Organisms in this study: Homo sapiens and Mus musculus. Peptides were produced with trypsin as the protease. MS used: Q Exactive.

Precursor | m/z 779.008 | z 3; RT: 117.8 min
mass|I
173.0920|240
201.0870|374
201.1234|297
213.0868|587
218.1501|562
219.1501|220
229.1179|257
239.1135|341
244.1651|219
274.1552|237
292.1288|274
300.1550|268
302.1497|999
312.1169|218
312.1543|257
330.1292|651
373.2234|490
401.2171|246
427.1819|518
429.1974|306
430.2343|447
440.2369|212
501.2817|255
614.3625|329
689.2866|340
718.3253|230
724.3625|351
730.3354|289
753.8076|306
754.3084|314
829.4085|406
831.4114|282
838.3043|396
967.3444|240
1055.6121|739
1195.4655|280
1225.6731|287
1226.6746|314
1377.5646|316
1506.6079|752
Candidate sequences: unassigned
Measured neutral mass: 2334.002 Da